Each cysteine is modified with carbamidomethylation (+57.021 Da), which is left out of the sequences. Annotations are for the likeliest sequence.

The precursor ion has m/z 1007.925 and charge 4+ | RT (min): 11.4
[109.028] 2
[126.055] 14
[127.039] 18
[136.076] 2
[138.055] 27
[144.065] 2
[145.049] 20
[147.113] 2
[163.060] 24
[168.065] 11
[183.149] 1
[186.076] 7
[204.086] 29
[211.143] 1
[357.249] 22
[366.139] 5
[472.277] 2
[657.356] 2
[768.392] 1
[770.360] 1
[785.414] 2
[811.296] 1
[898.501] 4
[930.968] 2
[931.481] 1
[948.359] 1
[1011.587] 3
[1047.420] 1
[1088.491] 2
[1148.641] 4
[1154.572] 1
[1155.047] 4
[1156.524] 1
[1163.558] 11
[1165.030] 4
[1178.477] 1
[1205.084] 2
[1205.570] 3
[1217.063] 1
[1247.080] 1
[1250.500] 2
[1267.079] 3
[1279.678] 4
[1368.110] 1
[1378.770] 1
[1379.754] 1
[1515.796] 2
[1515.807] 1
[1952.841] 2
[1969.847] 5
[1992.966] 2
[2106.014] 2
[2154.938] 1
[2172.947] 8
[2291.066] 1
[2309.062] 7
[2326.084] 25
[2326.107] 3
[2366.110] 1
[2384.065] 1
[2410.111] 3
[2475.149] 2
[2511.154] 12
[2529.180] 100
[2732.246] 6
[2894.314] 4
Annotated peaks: [(147.113, "y1 +K"), (357.249, "y3 +PL"), (472.277, "y4 +D"), (657.356, "y6 +NA"), (785.414, "y7 +Q"), (898.501, "y8 +L"), (1011.587, "y9 +L"), (1148.641, "y10 +H"), (1279.678, "y11 +M"), (1515.807, "y13 +HV"), (930.968, "y16++ +TED"), (2106.014, "y18 +NM"), (811.296, "b7"), (948.359, "b8 +H"), (1047.420, "b9 +V"), (1969.847, "b17"), (768.392, "y7-NH3"), (1952.841, "b17-NH3"), (138.055, "ox HexNAc fragment"), (144.065, "ox HexNAc fragment"), (168.065, "ox HexNAc-2H2O"), (186.076, "ox HexNAc-H2O"), (204.086, "ox HexNAc"), (366.139, "ox HexHexNAc"), (1163.558, "Y0++"), (2326.107, "Y0"), (2529.180, "Y1"), (2732.246, "Y2"), (2894.314, "Y3"), (183.149, "int(PL-CO)"), (211.143, "int(PL)"), (136.076, "imm(Y)")]
Top hit: YGN(HexNAc2Hex8)MTEDHVMHLLQNADPLK (90%)
Mods: an N-glycan of composition HexNAc2Hex8 on N3 | Formula: C164H262N30O82S2 | Intensity explained: 61% | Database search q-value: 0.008 | Neutral mass: 4027.671 Da

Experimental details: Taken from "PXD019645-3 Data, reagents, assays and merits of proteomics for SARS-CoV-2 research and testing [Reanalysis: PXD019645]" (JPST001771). Digestion: trypsin. Spectra from Orbitrap Fusion Lumos.